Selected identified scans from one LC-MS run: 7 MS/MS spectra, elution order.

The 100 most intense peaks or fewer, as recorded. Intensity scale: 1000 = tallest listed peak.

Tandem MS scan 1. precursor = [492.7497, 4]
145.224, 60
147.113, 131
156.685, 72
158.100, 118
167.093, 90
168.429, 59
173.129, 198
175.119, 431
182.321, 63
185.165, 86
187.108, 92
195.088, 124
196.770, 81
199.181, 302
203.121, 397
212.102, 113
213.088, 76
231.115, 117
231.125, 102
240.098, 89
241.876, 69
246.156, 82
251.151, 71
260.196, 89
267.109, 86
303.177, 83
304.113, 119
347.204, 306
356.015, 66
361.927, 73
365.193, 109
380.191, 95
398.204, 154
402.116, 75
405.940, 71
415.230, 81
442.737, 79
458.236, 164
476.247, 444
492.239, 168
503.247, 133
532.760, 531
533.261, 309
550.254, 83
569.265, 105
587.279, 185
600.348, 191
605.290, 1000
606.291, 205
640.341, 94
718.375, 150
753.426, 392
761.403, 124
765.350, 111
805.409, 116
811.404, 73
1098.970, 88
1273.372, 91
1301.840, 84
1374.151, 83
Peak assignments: 175.119 [y1], 246.156 [y2], 347.204 [y3], 476.247 [y4], 605.290 [y5], 718.375 [y6], 805.409 [y7], 761.403 [b7], 532.760 [b10++], 458.236 [y4-H2O], 587.279 [y5-H2O], 212.102 [b4-NH3++], 187.108 [int(VS)], 304.113 [int(TSD)], 533.261 [b10++ isotope], 606.291 [y5 isotope]
Best hit: KHSSHALTSDVSIEETAR
How sure: 0.99
Next best: n/a

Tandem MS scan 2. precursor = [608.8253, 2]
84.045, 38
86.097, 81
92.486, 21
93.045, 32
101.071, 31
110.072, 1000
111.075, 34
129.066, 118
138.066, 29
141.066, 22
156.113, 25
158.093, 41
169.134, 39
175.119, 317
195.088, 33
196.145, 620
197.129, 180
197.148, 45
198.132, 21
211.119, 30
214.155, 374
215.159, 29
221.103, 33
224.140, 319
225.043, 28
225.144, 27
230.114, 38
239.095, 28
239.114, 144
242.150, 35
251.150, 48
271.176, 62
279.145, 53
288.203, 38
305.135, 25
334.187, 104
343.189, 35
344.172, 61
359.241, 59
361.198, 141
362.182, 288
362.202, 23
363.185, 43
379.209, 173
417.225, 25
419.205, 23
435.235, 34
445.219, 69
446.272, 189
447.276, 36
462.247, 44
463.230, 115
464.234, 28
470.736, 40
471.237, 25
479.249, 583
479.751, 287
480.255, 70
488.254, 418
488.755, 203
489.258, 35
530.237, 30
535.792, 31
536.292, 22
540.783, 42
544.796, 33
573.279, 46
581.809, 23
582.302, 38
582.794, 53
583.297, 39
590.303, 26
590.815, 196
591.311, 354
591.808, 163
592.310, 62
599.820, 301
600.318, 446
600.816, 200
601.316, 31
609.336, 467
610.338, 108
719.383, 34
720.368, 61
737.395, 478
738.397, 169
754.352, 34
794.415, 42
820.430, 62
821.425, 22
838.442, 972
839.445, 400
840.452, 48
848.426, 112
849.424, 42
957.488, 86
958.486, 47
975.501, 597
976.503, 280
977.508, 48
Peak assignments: 175.119 [y1], 288.203 [y2], 359.241 [y3], 446.272 [y4], 737.395 [y6], 838.442 [y7], 975.501 [y8], 488.254 [y8++], 544.796 [y9++], 242.150 [b2], 379.209 [b3], 158.093 [y1-NH3], 271.176 [y2-NH3], 719.383 [y6-H2O], 720.368 [y6-NH3], 820.430 [y7-H2O], 957.488 [y8-H2O], 479.249 [y8-H2O++], 535.792 [y9-H2O++], 224.140 [b2-H2O], 361.198 [b3-H2O], 362.182 [b3-NH3], 462.247 [b4-H2O], 463.230 [b4-NH3], 590.303 [b5-H2O], 754.352 [b6-NH3], 101.071 [a1], 214.155 [a2], 599.820 [precursor-H2O++], 600.318 [precursor-NH3++], 211.119 [int(HT-CO)], 221.103 [int(HT-H2O)], 230.114 [int(TQ)], 239.114 [int(HT)], 251.150 [int(IH)], 480.255 [int(IHTQ)], 530.237 [int(HTQY)], 84.045 [Q-NH3 immonium], 86.097 [L/I immonium], 110.072 [H immonium], 111.075 [H immonium isotope], 215.159 [a2 isotope], 225.144 [b2-H2O isotope], 362.202 [b3-H2O isotope], 363.185 [b3-NH3 isotope], 447.276 [y4 isotope], 464.234 [b4-NH3 isotope], 479.751 [y8-H2O++ isotope], 488.755 [y8++ isotope], 489.258 [y8++ 2nd isotope], 536.292 [y9-H2O++ isotope], 600.816 [precursor-NH3++ isotope], 601.316 [precursor-NH3++ 2nd isotope], 738.397 [y6 isotope], 839.445 [y7 isotope], 840.452 [y7 2nd isotope], 958.486 [y8-H2O isotope], 976.503 [y8 isotope], 977.508 [y8 2nd isotope]
Best hit: QIHTQYSALR
How sure: 0.99
Next best: n/a

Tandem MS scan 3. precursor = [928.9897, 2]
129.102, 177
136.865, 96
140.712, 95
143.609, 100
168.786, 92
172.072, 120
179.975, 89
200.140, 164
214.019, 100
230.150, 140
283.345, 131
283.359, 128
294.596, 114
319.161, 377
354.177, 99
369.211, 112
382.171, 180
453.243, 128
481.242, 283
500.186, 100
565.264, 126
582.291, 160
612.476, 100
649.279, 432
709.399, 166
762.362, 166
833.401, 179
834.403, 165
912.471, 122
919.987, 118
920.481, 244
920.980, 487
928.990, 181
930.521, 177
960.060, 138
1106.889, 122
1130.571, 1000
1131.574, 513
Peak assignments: 319.161 [y3], 649.279 [y6], 762.362 [y7], 833.401 [y8], 1130.571 [y11], 129.102 [y1-H2O], 382.171 [b4-NH3], 481.242 [b5-NH3], 582.291 [b6-NH3], 709.399 [b7-H2O], 200.140 [a2], 919.987 [precursor-H2O++], 920.481 [precursor-NH3++], 928.990 [precursor++], 172.072 [int(GN)], 230.150 [int(TK)], 369.211 [int(PTVA)], 834.403 [y8 isotope], 920.980 [precursor-NH3++ isotope], 1131.574 [y11 isotope]
Best hit: QVGNVTKPTVAISQDGDK
How sure: 0.90
Next best: n/a

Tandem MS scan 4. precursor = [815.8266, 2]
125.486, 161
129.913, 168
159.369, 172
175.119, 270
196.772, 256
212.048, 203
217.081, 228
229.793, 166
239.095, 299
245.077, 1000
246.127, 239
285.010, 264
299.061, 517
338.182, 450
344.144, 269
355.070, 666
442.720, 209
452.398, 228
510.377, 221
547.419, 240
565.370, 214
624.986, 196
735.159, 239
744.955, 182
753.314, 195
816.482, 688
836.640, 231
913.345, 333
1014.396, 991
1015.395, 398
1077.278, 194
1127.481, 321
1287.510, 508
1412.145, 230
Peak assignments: 175.119 [y1], 338.182 [y2], 753.314 [y6], 913.345 [y7], 1014.396 [y8], 1127.481 [y9], 1287.510 [y10], 245.077 [b2], 344.144 [b3], 217.081 [a2], 1015.395 [y8 isotope]
Best hit: DEVC[Carbamidomethyl]ITC[Carbamidomethyl]NGEDYR
How sure: 0.99
Next best: n/a

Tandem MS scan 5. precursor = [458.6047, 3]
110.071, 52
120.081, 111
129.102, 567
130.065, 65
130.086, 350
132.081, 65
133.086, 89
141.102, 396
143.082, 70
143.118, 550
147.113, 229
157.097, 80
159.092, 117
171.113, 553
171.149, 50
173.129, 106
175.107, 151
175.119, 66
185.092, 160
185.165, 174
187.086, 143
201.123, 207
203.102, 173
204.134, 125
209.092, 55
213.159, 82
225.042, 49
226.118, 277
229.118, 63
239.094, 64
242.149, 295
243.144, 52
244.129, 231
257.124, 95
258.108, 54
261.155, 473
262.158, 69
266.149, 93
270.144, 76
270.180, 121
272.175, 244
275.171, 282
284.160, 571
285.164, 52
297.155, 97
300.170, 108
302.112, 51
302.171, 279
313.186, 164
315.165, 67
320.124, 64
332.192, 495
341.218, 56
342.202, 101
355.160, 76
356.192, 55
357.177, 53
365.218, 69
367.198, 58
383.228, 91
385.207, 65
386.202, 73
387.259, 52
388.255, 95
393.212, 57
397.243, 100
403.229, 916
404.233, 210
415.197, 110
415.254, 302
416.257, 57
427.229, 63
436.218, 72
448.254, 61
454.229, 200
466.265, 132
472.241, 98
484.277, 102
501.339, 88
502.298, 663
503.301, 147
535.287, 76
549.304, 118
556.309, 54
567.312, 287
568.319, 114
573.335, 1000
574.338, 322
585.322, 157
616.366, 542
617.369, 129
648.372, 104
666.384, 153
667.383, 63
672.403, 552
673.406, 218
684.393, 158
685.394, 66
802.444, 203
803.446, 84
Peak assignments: 147.113 [y1], 261.155 [y2], 332.192 [y3], 403.229 [y4], 502.298 [y5], 573.335 [y6], 672.403 [y7], 203.102 [b2], 302.171 [b3], 415.254 [b4], 129.102 [y1-H2O], 130.086 [y1-NH3], 243.144 [y2-H2O], 244.129 [y2-NH3], 315.165 [y3-NH3], 386.202 [y4-NH3], 556.309 [y6-NH3], 185.092 [b2-H2O], 284.160 [b3-H2O], 397.243 [b4-H2O], 484.277 [b5-H2O], 585.322 [b6-H2O], 684.393 [b7-H2O], 175.107 [a2], 387.259 [a4], 143.082 [int(AA)], 143.118 [int(VA-CO)], 171.113 [int(VA)], 173.129 [int(TV-CO)], 185.165 [int(VL-CO)], 201.123 [int(TV)], 213.159 [int(VL)], 242.149 [int(AVA)], 257.124 [int(AAN)], 270.180 [int(VVA)], 313.186 [int(AVAA)], 341.218 [int(VAVA)], 356.192 [int(VAAN)], 262.158 [y2 isotope], 285.164 [b3-H2O isotope], 404.233 [y4 isotope], 416.257 [b4 isotope], 503.301 [y5 isotope], 574.338 [y6 isotope], 673.406 [y7 isotope], 685.394 [b7-H2O isotope]
Best hit: TTVLSTVVAVAANK
How sure: 0.99
Next best: n/a

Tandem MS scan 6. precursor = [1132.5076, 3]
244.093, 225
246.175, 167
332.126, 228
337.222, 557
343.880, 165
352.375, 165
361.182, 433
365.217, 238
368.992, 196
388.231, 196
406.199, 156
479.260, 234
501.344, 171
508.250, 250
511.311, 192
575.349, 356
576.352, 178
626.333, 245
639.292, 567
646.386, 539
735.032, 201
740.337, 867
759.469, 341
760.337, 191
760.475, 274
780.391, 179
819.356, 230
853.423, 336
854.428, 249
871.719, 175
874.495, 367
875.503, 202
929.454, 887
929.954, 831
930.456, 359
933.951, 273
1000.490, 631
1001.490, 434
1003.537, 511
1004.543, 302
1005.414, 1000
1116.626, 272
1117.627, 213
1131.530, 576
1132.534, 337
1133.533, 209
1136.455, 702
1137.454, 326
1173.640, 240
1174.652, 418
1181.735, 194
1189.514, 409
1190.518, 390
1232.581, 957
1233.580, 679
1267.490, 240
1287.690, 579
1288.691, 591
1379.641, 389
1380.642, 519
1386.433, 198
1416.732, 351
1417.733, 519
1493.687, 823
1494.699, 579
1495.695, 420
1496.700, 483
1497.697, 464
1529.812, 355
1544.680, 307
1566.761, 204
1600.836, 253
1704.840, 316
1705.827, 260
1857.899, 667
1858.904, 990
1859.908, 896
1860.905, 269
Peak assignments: 361.182 [y3], 508.250 [y4], 639.292 [y5], 740.337 [y6], 853.423 [y7], 1000.490 [y8], 1232.581 [y10], 1379.641 [y11], 1493.687 [y12], 1857.899 [y16], 929.454 [y16++], 819.356 [b7], 1005.414 [b9], 1136.455 [b10], 1267.490 [b11], 332.126 [int(MAE)], 365.217 [int(PGPI)], 406.199 [int(EYL)], 479.260 [int(PGPIN)], 626.333 [int(PGPINF)], 854.428 [y7 isotope], 929.954 [y16++ isotope], 930.456 [y16++ 2nd isotope], 1001.490 [y8 isotope], 1137.454 [b10 isotope], 1233.580 [y10 isotope], 1380.642 [y11 isotope], 1494.699 [y12 isotope], 1495.695 [y12 2nd isotope], 1496.700 [y12 3rd isotope], 1858.904 [y16 isotope], 1859.908 [y16 2nd isotope], 1860.905 [y16 3rd isotope]
Best hit: NPSDEYLEGMMAEAPGPINFTMFLTMFGER
How sure: 0.90
Next best: n/a

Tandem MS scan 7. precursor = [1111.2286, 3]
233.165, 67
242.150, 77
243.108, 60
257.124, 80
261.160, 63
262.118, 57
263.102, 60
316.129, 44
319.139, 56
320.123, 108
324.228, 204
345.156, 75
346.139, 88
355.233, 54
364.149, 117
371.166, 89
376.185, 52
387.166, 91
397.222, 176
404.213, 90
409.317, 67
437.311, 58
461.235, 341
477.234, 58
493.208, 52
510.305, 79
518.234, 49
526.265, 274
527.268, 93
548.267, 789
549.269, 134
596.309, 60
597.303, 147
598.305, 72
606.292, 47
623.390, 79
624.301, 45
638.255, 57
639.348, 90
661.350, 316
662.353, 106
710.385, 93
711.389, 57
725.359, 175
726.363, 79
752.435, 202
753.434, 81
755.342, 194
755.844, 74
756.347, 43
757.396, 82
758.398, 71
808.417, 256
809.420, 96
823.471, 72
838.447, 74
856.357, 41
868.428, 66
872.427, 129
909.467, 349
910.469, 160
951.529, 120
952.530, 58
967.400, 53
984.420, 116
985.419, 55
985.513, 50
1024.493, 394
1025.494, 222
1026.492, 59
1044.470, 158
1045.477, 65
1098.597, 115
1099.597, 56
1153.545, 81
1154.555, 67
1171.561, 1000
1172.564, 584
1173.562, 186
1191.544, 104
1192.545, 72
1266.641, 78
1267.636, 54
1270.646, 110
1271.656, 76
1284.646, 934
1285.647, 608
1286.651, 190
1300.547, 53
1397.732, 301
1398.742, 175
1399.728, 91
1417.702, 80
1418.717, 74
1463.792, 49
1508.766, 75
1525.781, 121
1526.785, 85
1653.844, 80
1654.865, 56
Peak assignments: 404.213 [y4], 461.235 [y5], 548.267 [y6], 661.350 [y7], 808.417 [y8], 909.467 [y9], 1024.493 [y10], 1171.561 [y11], 1284.646 [y12], 1397.732 [y13], 1525.781 [y14], 1653.844 [y16], 324.228 [b3], 437.311 [b4], 623.390 [b5], 752.435 [b6], 823.471 [b7], 951.529 [b8], 1098.597 [b9], 1270.646 [b11], 1417.702 [b12], 1153.545 [y11-H2O], 1266.641 [y12-H2O], 1508.766 [y14-NH3], 409.317 [a4], 233.165 [int(IF-CO)], 242.150 [int(QI)], 243.108 [int(NGA)], 257.124 [int(GAQ)], 261.160 [int(IF)], 262.118 [int(FN)], 263.102 [int(DF)], 316.129 [int(WE)], 319.139 [int(FNG)], 320.123 [int(FGD)], 346.139 [int(FDT-H2O)], 355.233 [int(QII)], 364.149 [int(FDT)], 371.166 [int(NGAQ)], 376.185 [int(IFD)], 387.166 [int(WEA)], 397.222 [int(PIW)], 477.234 [int(IFDT)], 510.305 [int(LPIW)], 526.265 [int(PIWE)], 597.303 [int(PIWEA)], 725.359 [int(PIWEAQ)], 527.268 [int(PIWE) isotope], 549.269 [y6 isotope], 598.305 [int(PIWEA) isotope], 662.353 [y7 isotope], 726.363 [int(PIWEAQ) isotope], 753.434 [b6 isotope], 809.420 [y8 isotope], 910.469 [y9 isotope], 952.530 [b8 isotope], 1025.494 [y10 isotope], 1026.492 [y10 2nd isotope], 1099.597 [b9 isotope], 1154.555 [y11-H2O isotope], 1172.564 [y11 isotope], 1173.562 [y11 2nd isotope], 1267.636 [y12-H2O isotope], 1271.656 [b11 isotope], 1285.647 [y12 isotope], 1286.651 [y12 2nd isotope], 1398.742 [y13 isotope], 1418.717 [b12 isotope], 1526.785 [y14 isotope]
Best hit: LLPIWEAQFGDFFNGAQIIFDTFISGGEAK
How sure: 0.99
Next best: n/a

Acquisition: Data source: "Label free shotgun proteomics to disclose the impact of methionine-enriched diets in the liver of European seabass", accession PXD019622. Species of origin: Dicentrarchus labrax. European seabass juveniles were fed plant-based diets with four dietary methionine levels (0.77%, 1%, 1.36% and 1.66% w/w; 1% is the reference diet) for 85 days in triplicate tanks. Liver proteomes of three fish per tank (nine per diet) were compared by label-free shotgun proteomics to assess the hepatic response to methionine supplementation. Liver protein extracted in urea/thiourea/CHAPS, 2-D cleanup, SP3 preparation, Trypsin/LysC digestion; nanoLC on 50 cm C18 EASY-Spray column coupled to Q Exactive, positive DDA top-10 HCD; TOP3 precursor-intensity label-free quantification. Sample details: material: liver; time: 85 days of feeding. The protease here was trypsin. Mass spectrometer: Q Exactive.